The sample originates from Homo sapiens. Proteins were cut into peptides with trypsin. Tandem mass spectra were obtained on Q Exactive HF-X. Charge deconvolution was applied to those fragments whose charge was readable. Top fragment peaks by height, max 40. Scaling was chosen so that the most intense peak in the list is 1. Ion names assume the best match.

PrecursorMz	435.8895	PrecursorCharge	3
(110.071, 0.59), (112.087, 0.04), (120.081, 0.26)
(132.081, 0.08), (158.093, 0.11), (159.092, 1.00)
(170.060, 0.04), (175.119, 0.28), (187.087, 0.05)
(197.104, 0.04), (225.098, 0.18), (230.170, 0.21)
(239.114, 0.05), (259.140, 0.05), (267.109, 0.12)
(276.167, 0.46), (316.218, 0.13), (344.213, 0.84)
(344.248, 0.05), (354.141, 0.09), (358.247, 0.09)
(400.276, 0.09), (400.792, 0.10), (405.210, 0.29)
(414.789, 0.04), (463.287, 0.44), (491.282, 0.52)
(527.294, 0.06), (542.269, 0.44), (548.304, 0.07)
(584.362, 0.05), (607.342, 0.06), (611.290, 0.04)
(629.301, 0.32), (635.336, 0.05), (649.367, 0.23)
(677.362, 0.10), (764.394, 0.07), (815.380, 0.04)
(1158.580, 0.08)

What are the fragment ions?
175.119 -> y(1), 276.167 -> y(2), 405.210 -> y(3), 542.269 -> y(4), 629.301 -> y(5), 815.380 -> y(6), 344.213 -> b(1), 491.282 -> b(2), 677.362 -> b(3), 764.394 -> b(4), 158.093 -> y(1)-NH3, 259.140 -> y(2)-NH3, 611.290 -> y(5)-H2O, 316.218 -> a(1), 463.287 -> a(2), 649.367 -> a(3), 197.104 -> SH-CO internal, 225.098 -> SH internal, 239.114 -> HE-CO internal, 267.109 -> HE internal, 354.141 -> SHE internal, 110.071 -> Imm-H, 112.087 -> Imm-R-NH3, 120.081 -> Imm-F, 159.092 -> Imm-W, 230.170 -> whole tag

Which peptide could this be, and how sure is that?
#1 [TMT6plex]-NFWSHETR	0.99

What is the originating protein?
DNA-dependent protein kinase catalytic subunit (PRKDC, P78527), residues 2523 to 2530.

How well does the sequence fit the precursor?
The computed m/z is 435.8894; the error is therefore +0.2 ppm.